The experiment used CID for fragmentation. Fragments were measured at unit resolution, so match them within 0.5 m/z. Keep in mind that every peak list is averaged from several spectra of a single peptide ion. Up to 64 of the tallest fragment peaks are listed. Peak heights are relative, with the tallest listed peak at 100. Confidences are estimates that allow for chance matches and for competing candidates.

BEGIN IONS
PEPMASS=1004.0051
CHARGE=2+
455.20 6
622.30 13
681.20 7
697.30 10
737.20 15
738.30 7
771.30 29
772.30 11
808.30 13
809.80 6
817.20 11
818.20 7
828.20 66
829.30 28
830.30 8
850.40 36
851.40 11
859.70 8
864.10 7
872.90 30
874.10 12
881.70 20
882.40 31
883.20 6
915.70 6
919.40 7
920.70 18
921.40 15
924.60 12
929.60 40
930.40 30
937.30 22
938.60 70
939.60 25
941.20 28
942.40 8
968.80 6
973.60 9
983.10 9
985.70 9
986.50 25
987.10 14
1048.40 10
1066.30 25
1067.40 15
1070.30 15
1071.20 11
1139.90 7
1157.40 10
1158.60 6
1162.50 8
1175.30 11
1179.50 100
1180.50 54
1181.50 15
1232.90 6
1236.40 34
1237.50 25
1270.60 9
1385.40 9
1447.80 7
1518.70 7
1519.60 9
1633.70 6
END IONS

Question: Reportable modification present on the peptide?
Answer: None.

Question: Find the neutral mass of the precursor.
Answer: Mass (neutral) 2005.996 Da, computed as (m/z − 1.00728) × 2.

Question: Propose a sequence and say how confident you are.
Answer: ISHGQVDLSELGPNADELL
Match confidence: firm, 99%

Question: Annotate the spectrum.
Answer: b6 622.30 | b7 737.20 | b7 13C 738.30 | y7 771.30 | y7 13C 772.30 | b16^2 817.20 | y8 828.20 | y8 13C 829.30 | b8 850.40 | b8 13C 851.40 | b17^2 881.70 | b9-H2O 919.40 | b9 937.30 | b18^2 or y18-H2O^2 938.60 | y9 941.20 | b10-H2O 1048.40 | b10 1066.30 | b10 13C 1067.40 | y10 1070.30 | y10 13C 1071.20 | y11 1157.40 | y11 13C 1158.60 | b11-NH3 1162.50 | b11 1179.50 | b11 13C 1180.50 | b12 1236.40 | b12 13C 1237.50 | y12 1270.60 | y13 1385.40 | b15 1518.70 | b16 1633.70

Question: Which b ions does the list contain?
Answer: b6, b7, b8, b9, b10, b11, b12, b15, b16 and b17.

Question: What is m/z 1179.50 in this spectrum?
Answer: Identity of m/z 1179.50: b11 - the first 11 residues (ISHGQVDLSEL), charge 1+.

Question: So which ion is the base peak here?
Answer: The ion b11 accounts for m/z 1179.50: the first 11 residues (ISHGQVDLSEL), charge 1+.

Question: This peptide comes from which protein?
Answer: Glutamine--fructose-6-phosphate aminotransferase [isomerizing] (glmS, P17169), residues 272 to 290.